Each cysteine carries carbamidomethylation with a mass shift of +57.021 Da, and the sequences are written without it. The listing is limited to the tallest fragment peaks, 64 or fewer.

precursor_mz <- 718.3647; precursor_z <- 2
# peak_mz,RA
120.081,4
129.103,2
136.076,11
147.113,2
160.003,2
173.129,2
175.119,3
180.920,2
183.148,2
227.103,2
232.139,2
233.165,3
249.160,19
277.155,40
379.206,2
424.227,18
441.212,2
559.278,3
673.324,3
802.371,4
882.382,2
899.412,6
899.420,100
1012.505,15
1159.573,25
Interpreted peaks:
| m/z | ion |
|---|---|
| 899.420 | y8 |
| 277.155 | b2 |
| 1159.573 | y10 |
| 249.160 | a2 |
| 424.227 | b3 |
| 1012.505 | y9 |
| 136.076 | Y immonium |
| 802.371 | y7 |
| 120.081 | F immonium |
| 673.324 | y6 |
| 175.119 | y1 |
| 559.278 | y5 |
| 882.382 | y8-NH3 |
| 441.212 | y4-NH3 |
| 232.139 | y2 |
| 227.103 | PE internal |
Top hit: LYFLPENTPEGR
Conf.: 0.99
Chemical formula: C66H98N16O20; Precursor error: +0.4 ppm; Share of listed intensity explained: 92%; Bonds covered: 8 of 11; Neutral mass: 1434.715 Da; Stretches of unproven order: L1-Y2, T8-E10

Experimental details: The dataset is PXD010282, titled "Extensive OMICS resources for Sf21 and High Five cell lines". The study covers Spodoptera frugiperda and Trichoplusia ni. Sample details: strain: High Five; material: cells; extract: tryptic peptides, high pH reversed-phase prefractionated; method: MaxQuant Andromeda peak list, HCD FTMS. Enzyme: trypsin. The software merged each recognised isotope cluster into one peak at charge 1.